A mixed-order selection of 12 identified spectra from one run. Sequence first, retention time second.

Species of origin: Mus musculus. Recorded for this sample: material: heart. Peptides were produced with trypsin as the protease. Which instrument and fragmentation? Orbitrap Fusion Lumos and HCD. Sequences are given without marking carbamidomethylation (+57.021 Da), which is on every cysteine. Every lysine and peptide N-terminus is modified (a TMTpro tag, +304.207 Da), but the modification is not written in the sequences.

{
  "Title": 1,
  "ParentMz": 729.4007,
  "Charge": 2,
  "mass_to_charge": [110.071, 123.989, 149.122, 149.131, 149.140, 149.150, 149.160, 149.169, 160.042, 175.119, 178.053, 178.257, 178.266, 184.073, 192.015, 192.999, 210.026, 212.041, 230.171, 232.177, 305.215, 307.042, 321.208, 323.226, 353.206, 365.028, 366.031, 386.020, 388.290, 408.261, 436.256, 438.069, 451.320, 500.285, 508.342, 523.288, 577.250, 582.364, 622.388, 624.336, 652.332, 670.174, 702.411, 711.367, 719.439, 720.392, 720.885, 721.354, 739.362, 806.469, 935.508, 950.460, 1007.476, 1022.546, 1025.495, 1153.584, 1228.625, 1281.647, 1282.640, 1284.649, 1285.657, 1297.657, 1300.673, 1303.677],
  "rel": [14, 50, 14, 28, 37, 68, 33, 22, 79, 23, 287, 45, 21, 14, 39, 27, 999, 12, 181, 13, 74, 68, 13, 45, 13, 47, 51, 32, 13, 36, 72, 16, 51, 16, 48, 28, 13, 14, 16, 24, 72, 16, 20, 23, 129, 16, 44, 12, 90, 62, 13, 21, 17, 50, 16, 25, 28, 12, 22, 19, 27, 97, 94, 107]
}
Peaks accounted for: 451.320 y(1)+ | 508.342 y(2)+ | 622.388 y(3)+ | 719.439 y(4)+ | 806.469 y(5)+ | 935.508 y(6)+ | 1022.546 y(7)+ | 436.256 b(1)+ | 523.288 b(2)+ | 652.332 b(3)+ | 739.362 b(4)+ | 950.460 b(6)+ | 1007.476 b(7)+ | 702.411 y(4)-NH3+ | 721.354 b(4)-H2O+ | 408.261 a(1)+ | 624.336 a(3)+ | 711.367 a(4)+ | 720.392 precursor-H2O++ | 720.885 precursor-NH3++ | 305.215 intact tag
Interpretation: MSESPNGK (confidence 99%)
tR = 22.6 min

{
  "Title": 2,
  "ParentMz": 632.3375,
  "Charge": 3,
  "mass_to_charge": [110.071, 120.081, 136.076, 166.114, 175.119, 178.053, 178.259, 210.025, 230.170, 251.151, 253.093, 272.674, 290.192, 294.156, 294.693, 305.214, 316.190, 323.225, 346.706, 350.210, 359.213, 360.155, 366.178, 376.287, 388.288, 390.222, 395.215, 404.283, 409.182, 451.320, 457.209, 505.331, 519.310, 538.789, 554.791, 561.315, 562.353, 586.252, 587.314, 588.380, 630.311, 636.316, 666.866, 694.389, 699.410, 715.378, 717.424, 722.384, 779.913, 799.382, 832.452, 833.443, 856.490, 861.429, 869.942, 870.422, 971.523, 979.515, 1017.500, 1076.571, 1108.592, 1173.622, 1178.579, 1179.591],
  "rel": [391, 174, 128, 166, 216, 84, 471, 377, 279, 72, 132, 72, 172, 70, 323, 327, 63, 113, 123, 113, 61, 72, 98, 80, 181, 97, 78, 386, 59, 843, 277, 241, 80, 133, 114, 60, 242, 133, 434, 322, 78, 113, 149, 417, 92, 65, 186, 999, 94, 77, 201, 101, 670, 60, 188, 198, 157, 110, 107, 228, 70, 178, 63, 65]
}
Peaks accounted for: 451.320 y(1)+ | 588.380 y(2)+ | 294.693 y(2)++ | 717.424 y(3)+ | 359.213 y(3)++ | 832.452 y(4)+ | 979.515 y(5)+ | 1076.571 y(6)+ | 538.789 y(6)++ | 1173.622 y(7)+ | 587.314 y(7)++ | 404.283 b(1)+ | 505.331 b(2)+ | 562.353 b(3)+ | 722.384 b(4)+ | 1178.579 b(8)+ | 699.410 y(3)-H2O+ | 350.210 y(3)-H2O++ | 376.287 a(1)+ | 694.389 a(4)+ | 360.155 int. PFD | 457.209 int. PPFD | 586.252 int. PPFDE | 110.071 H immonium | 120.081 F immonium | 305.214 intact tag | 1179.591 b(8)+ M+1
Interpretation: VTGCPPFDEHK (confidence 99%)
tR = 41.4 min

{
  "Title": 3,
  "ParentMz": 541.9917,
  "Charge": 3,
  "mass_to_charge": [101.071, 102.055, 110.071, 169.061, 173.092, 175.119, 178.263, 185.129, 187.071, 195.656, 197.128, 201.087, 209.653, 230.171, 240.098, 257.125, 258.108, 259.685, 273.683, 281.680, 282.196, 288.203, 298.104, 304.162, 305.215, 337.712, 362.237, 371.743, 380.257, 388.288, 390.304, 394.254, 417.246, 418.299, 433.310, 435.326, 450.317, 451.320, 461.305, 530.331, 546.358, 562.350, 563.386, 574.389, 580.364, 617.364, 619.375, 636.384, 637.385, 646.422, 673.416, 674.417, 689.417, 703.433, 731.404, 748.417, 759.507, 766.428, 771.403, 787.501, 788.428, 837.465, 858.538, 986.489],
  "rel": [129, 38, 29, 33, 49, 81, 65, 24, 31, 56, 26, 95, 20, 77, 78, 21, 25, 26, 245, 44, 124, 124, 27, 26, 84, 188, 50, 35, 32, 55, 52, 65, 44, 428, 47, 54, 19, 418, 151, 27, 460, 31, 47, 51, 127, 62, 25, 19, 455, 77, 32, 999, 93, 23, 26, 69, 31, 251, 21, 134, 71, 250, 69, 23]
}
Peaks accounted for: 451.320 y(1)+ | 580.364 y(2)+ | 637.385 y(3)+ | 766.428 y(4)+ | 837.465 y(5)+ | 418.299 b(1)+ | 546.358 b(2)+ | 674.417 b(3)+ | 787.501 b(4)+ | 858.538 b(5)+ | 433.310 y(1)-H2O+ | 562.350 y(2)-H2O+ | 281.680 y(2)-H2O++ | 619.375 y(3)-H2O+ | 748.417 y(4)-H2O+ | 390.304 a(1)+ | 646.422 a(3)+ | 759.507 a(4)+ | 169.061 int. EG-H2O | 173.092 int. AE-CO | 185.129 int. IA | 187.071 int. EG | 201.087 int. AE | 240.098 int. AEG-H2O | 257.125 int. QQ | 258.108 int. AEG | 101.071 Q immonium | 102.055 E immonium | 305.215 intact tag
Interpretation: IQQIAEGEK (confidence 99%)
tR = 49.6 min

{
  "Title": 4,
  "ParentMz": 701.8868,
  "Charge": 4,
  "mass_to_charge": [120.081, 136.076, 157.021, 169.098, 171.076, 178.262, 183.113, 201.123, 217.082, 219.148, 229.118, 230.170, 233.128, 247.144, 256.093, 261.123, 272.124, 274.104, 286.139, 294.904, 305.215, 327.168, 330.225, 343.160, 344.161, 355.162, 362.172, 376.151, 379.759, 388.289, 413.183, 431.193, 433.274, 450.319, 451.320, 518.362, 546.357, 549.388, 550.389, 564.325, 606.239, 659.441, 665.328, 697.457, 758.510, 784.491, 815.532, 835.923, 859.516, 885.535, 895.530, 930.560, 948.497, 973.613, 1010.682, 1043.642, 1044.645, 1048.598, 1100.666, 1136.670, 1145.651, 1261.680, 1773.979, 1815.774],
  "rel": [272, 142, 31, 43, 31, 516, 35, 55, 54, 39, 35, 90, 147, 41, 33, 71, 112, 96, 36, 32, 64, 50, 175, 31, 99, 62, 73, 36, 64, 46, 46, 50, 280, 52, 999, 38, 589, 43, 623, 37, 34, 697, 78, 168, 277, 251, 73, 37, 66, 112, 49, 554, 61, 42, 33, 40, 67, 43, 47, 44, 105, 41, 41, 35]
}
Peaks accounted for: 451.320 y(1)+ | 550.389 y(2)+ | 697.457 y(3)+ | 784.491 y(4)+ | 885.535 y(5)+ | 1048.598 y(6)+ | 1145.651 y(7)+ | 433.274 b(1)+ | 546.357 b(2)+ | 659.441 b(3)+ | 758.510 b(4)+ | 815.532 b(5)+ | 930.560 b(6)+ | 1043.642 b(7)+ | 1100.666 b(8)+ | 564.325 y(7)-H2O++ | 518.362 a(2)+ | 183.113 int. TV-H2O | 201.123 int. TV | 217.082 int. DT | 219.148 int. FV-CO | 229.118 int. DI | 233.128 int. PY-CO | 247.144 int. FV | 256.093 int. GDT-H2O | 261.123 int. PY | 272.124 int. VGD | 274.104 int. GDT | 286.139 int. GDI | 343.160 int. GDIG | 344.161 int. PYT-H2O | 362.172 int. PYT | 376.151 int. DPY | 120.081 F immonium | 136.076 Y immonium | 305.215 intact tag
Interpretation: QILVGDIGDTVEDPYTSFVK (confidence 99%)
tR = 96.1 min

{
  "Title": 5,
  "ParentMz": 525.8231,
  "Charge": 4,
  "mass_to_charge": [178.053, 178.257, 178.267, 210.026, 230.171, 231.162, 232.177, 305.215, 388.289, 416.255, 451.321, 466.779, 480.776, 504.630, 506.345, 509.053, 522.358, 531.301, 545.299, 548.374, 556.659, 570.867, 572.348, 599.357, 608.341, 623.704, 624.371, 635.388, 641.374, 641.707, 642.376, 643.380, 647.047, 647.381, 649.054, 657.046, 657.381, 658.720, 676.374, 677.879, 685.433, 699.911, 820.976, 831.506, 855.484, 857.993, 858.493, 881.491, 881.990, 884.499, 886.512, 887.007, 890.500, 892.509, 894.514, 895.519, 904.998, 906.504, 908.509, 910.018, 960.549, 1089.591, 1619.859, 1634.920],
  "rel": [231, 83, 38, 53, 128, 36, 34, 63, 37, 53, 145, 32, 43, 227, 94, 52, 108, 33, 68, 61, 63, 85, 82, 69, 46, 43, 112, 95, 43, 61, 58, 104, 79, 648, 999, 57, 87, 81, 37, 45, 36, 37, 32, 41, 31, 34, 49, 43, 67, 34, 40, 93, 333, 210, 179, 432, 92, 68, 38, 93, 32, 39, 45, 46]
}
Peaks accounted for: 451.321 y(1)+ | 522.358 y(2)+ | 506.345 y(4)++ | 570.867 y(5)++ | 635.388 y(6)++ | 699.911 y(7)++ | 231.162 b(1)++ | 831.506 b(4)+ | 416.255 b(4)++ | 960.549 b(5)+ | 480.776 b(5)++ | 1089.591 b(6)+ | 545.299 b(6)++ | 572.348 b(2)-NH3+ | 685.433 b(3)-NH3+ | 305.215 intact tag
Interpretation: RQLEEEGKAK (confidence 99%)
tR = 22.7 min

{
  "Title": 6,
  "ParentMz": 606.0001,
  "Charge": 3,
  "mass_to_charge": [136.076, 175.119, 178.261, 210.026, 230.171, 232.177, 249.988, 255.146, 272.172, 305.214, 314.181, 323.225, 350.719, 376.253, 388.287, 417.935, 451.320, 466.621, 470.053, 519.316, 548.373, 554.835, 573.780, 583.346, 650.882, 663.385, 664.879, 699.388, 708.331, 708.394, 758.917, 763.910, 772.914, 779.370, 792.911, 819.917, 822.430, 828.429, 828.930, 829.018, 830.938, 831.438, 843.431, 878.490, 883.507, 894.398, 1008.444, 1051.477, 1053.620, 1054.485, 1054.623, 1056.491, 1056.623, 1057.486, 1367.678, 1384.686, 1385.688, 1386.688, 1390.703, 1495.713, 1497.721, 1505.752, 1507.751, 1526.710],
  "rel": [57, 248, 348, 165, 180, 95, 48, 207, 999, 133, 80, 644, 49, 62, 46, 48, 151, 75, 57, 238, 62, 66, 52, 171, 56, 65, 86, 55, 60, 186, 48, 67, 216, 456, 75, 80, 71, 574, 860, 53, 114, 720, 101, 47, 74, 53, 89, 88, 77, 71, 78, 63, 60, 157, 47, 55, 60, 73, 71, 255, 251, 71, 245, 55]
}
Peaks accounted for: 175.119 y(1)+ | 272.172 y(2)+ | 708.331 y(6)+ | 779.370 y(7)+ | 894.398 y(8)+ | 1008.444 y(9)+ | 376.253 b(1)+ | 519.316 b(4)++ | 554.835 b(5)++ | 583.346 b(6)++ | 664.879 b(7)++ | 708.394 b(8)++ | 772.914 b(9)++ | 255.146 y(2)-NH3+ | 699.388 b(8)-H2O++ | 763.910 b(9)-H2O++ | 136.076 Y immonium | 305.214 intact tag
Interpretation: AKNDAGYSEPR (confidence 99%)
tR = 17.2 min

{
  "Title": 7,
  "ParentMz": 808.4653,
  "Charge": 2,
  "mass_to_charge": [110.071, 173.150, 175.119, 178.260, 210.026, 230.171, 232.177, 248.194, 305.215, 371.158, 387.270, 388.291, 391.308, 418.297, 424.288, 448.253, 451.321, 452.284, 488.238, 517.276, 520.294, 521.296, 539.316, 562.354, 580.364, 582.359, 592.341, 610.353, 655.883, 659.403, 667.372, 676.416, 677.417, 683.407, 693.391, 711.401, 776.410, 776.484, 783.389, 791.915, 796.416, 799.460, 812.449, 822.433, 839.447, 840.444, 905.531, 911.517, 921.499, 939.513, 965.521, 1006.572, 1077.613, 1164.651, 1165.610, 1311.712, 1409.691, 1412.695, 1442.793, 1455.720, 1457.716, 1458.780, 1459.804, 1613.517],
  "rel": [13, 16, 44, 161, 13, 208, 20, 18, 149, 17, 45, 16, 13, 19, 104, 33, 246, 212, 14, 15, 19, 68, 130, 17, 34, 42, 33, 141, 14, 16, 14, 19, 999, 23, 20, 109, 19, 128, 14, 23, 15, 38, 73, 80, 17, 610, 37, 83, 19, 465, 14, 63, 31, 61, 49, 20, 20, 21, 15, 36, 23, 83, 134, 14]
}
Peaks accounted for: 451.321 y(1)+ | 580.364 y(2)+ | 677.417 y(3)+ | 776.484 y(4)+ | 905.531 y(5)+ | 1006.572 y(6)+ | 1077.613 y(7)+ | 1164.651 y(8)+ | 452.284 b(1)+ | 539.316 b(2)+ | 610.353 b(3)+ | 711.401 b(4)+ | 840.444 b(5)+ | 939.513 b(6)+ | 1165.610 b(8)+ | 562.354 y(2)-H2O+ | 659.403 y(3)-H2O+ | 592.341 b(3)-H2O+ | 693.391 b(4)-H2O+ | 822.433 b(5)-H2O+ | 921.499 b(6)-H2O+ | 424.288 a(1)+ | 582.359 a(3)+ | 683.407 a(4)+ | 812.449 a(5)+ | 911.517 a(6)+ | 799.460 precursor-H2O++ | 305.215 intact tag
Interpretation: FSATEVPEK (confidence 99%)
tR = 50.7 min

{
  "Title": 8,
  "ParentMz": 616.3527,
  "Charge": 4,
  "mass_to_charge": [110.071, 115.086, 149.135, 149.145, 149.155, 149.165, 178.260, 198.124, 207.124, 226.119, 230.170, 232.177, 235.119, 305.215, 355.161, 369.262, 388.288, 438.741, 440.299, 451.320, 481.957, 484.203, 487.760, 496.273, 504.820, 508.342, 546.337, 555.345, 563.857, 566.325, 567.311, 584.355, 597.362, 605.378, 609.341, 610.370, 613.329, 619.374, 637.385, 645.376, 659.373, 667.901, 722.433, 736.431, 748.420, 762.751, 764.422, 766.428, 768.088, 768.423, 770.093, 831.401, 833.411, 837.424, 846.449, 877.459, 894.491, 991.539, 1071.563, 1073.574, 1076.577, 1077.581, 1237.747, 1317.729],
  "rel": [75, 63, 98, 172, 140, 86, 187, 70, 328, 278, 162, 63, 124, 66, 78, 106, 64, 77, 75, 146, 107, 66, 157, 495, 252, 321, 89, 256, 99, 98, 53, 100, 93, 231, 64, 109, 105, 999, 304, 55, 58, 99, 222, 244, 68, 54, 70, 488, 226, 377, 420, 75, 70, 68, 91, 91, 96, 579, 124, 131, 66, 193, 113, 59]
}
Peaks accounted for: 451.320 y(1)+ | 508.342 y(2)+ | 637.385 y(3)+ | 766.428 y(4)+ | 894.491 y(5)+ | 991.539 y(6)+ | 496.273 y(6)++ | 613.329 y(8)++ | 369.262 b(1)++ | 440.299 b(3)++ | 504.820 b(4)++ | 555.345 b(5)++ | 1237.747 b(6)+ | 619.374 b(6)++ | 667.901 b(7)++ | 736.431 b(8)++ | 566.325 b(10)+++ | 609.341 b(11)+++ | 748.420 y(4)-H2O+ | 877.459 y(5)-NH3+ | 438.741 y(5)-H2O++ | 487.760 y(6)-NH3++ | 546.337 b(5)-H2O++ | 610.370 b(6)-H2O++ | 198.124 int. QP-CO | 207.124 int. PH-CO | 226.119 int. QP | 235.119 int. PH | 355.161 int. PQE | 484.203 int. PQEE | 110.071 H immonium | 305.215 intact tag
Interpretation: KAAETQPHPQEEGK (confidence 99%)
tR = 17.8 min

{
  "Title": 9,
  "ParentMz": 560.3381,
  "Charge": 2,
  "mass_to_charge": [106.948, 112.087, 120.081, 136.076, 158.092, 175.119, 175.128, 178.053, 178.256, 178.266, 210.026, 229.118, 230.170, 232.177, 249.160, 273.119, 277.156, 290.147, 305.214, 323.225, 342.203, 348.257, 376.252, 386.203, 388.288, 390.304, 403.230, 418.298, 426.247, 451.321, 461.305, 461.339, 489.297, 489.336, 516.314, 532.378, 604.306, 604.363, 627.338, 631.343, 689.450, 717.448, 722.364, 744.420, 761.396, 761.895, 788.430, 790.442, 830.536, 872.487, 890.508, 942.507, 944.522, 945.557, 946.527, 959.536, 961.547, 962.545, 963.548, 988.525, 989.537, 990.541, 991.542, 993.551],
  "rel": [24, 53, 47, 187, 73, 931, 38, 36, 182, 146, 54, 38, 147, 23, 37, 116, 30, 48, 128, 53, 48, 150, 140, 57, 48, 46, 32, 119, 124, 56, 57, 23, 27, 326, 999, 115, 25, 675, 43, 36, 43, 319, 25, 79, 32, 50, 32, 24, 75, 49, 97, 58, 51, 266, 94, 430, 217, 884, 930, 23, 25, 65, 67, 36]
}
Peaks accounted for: 175.119 y(1)+ | 290.147 y(2)+ | 403.230 y(3)+ | 516.314 y(4)+ | 631.343 y(5)+ | 744.420 y(6)+ | 376.252 b(1)+ | 489.336 b(2)+ | 604.363 b(3)+ | 717.448 b(4)+ | 830.536 b(5)+ | 945.557 b(6)+ | 158.092 y(1)-NH3+ | 273.119 y(2)-NH3+ | 386.203 y(3)-NH3+ | 348.257 a(1)+ | 461.339 a(2)+ | 689.450 a(4)+ | 229.118 int. LD | 342.203 int. LDL | 112.087 R-NH3 immonium | 305.214 intact tag
Interpretation: ALDLLDR (confidence 95%)
tR = 62.8 min

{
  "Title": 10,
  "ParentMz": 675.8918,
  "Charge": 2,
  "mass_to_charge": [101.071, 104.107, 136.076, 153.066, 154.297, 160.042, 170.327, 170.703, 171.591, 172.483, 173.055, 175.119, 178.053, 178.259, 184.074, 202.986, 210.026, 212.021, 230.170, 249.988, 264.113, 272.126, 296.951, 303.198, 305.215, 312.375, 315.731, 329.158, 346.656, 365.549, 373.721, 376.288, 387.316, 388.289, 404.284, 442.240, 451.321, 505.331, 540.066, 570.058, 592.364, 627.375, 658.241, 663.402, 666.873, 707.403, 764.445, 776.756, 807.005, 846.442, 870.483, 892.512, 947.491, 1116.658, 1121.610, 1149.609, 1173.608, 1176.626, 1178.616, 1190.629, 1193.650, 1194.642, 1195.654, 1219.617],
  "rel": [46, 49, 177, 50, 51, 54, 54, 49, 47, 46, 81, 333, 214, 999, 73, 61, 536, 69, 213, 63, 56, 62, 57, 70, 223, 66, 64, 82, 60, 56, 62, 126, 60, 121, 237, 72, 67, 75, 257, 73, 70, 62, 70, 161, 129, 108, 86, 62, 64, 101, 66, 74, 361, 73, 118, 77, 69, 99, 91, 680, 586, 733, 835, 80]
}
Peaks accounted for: 175.119 y(1)+ | 846.442 y(8)+ | 947.491 y(9)+ | 404.284 b(1)+ | 505.331 b(2)+ | 592.364 b(3)+ | 663.402 b(4)+ | 764.445 b(5)+ | 892.512 b(6)+ | 329.158 y(3)-NH3+ | 442.240 y(4)-NH3+ | 376.288 a(1)+ | 101.071 Q immonium | 305.215 intact tag
Interpretation: VTSATQLNGR (confidence 90%)
tR = 24.8 min

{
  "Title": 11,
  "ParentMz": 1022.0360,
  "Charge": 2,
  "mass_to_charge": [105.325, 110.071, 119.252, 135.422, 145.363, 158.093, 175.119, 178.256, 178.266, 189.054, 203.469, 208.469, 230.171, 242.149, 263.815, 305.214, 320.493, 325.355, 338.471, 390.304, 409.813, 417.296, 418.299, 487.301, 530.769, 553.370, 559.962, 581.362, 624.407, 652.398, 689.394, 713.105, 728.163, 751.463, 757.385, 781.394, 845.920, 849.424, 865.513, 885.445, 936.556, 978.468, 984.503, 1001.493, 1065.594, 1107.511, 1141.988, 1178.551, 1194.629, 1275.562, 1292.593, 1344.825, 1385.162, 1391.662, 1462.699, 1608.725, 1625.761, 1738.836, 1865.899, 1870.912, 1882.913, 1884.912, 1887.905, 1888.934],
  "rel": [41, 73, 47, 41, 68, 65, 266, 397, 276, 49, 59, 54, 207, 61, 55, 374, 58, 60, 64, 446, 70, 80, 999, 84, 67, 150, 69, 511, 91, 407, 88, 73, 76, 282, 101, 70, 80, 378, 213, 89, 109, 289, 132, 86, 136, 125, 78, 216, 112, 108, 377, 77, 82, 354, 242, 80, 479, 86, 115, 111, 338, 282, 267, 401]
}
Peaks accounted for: 175.119 y(1)+ | 487.301 y(4)+ | 689.394 y(6)+ | 849.424 y(7)+ | 978.468 y(8)+ | 1107.511 y(9)+ | 1178.551 y(10)+ | 1292.593 y(11)+ | 1391.662 y(12)+ | 1462.699 y(13)+ | 1625.761 y(14)+ | 418.299 b(1)+ | 581.362 b(2)+ | 652.398 b(3)+ | 751.463 b(4)+ | 865.513 b(5)+ | 936.556 b(6)+ | 1065.594 b(7)+ | 1194.629 b(8)+ | 158.093 y(1)-NH3+ | 1275.562 y(11)-NH3+ | 1608.725 y(14)-NH3+ | 390.304 a(1)+ | 553.370 a(2)+ | 624.407 a(3)+ | 242.149 int. LQ | 305.214 intact tag
Interpretation: LYAVNAEECTTLQAR (confidence 90%)
tR = 54.6 min

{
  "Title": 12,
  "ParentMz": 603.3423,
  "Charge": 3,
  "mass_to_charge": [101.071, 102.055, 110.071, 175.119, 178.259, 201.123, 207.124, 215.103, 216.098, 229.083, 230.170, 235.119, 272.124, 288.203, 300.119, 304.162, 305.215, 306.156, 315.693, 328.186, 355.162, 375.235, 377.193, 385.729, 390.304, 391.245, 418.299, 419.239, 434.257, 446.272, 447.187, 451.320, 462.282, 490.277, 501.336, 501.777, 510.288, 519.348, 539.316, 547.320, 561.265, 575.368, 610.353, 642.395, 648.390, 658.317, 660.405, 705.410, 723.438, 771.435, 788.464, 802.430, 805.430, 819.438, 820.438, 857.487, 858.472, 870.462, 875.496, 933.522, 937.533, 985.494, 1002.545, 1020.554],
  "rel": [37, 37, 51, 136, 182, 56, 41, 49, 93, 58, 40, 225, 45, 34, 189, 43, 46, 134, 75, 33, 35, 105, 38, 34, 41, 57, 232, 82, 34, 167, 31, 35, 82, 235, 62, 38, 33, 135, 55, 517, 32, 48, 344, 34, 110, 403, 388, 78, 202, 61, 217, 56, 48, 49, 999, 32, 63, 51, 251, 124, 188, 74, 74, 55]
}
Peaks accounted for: 175.119 y(1)+ | 288.203 y(2)+ | 375.235 y(3)+ | 446.272 y(4)+ | 547.320 y(5)+ | 660.405 y(6)+ | 788.464 y(7)+ | 875.496 y(8)+ | 418.299 b(1)+ | 519.348 b(2)+ | 648.390 b(3)+ | 705.410 b(4)+ | 820.438 b(5)+ | 933.522 b(6)+ | 1020.554 b(7)+ | 642.395 y(6)-H2O+ | 771.435 y(7)-NH3+ | 385.729 y(7)-H2O++ | 857.487 y(8)-H2O+ | 858.472 y(8)-NH3+ | 501.336 b(2)-H2O+ | 802.430 b(5)-H2O+ | 1002.545 b(7)-H2O+ | 390.304 a(1)+ | 201.123 int. LS | 216.098 int. SQ | 101.071 Q immonium | 102.055 E immonium | 305.215 intact tag
Interpretation: ITEGDLSQLTASIR (confidence 99%)
Further peaks fit a co-eluting peptide: SFAIVDVIPQEER, charge 3, m/z 603.00; its peaks: 304.162 y(2)+ | 539.316 b(2)+ | 561.265 y(4)+ | 610.353 b(3)+ | 658.317 y(5)+ | 723.438 b(4)+ | 937.533 b(6)+ | 985.494 y(8)+
tR = 80.0 min